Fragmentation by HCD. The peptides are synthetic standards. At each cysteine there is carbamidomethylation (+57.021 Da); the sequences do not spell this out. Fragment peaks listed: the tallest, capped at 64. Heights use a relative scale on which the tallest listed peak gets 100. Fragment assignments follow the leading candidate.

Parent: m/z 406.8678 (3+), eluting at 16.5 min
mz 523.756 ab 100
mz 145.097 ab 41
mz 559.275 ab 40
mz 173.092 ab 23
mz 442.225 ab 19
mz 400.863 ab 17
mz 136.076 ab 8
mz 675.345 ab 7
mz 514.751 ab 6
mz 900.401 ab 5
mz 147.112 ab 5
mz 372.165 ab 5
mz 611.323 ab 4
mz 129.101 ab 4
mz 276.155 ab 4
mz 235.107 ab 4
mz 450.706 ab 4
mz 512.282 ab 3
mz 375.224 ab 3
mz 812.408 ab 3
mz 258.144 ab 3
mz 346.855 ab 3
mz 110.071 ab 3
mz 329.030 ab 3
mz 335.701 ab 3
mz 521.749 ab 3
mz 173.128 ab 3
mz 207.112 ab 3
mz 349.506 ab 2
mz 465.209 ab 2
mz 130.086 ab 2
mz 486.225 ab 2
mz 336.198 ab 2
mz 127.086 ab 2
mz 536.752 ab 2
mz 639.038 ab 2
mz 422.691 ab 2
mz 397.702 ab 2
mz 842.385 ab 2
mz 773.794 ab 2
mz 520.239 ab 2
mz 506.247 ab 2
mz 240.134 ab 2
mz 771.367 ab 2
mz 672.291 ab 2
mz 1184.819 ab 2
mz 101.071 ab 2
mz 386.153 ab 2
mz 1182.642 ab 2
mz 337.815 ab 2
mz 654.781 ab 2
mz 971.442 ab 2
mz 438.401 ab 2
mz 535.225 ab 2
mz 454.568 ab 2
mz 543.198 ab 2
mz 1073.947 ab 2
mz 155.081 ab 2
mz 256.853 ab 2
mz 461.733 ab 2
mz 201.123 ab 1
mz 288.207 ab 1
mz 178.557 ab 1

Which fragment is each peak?
| m/z | ion |
|---|---|
| 147.112 | y1 +K |
| 276.155 | y2 +E |
| 375.224 | y3 +V |
| 512.282 | y4 +H |
| 675.345 | y5 +Y |
| 812.408 | y6 +H |
| 442.225 | y7++ +A |
| 523.756 | y8++ +Y |
| 349.506 | y8+++ |
| 559.275 | y9++ +A |
| 173.092 | b2 +TA |
| 422.691 | b7++ |
| 129.101 | y1-H2O |
| 130.086 | y1-NH3 |
| 258.144 | y2-H2O |
| 397.702 | y6-H2O++ |
| 514.751 | y8-H2O++ |
| 155.081 | b2-H2O |
| 145.097 | a2 |
| 400.863 | parent-H2O+++ |
| 207.112 | internal AY-CO |
| 235.107 | internal AY |
| 372.165 | internal YAH |
| 110.071 | immonium H |
| 136.076 | immonium Y |

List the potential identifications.
TAYAHYHVEK
Posterior probability: 99%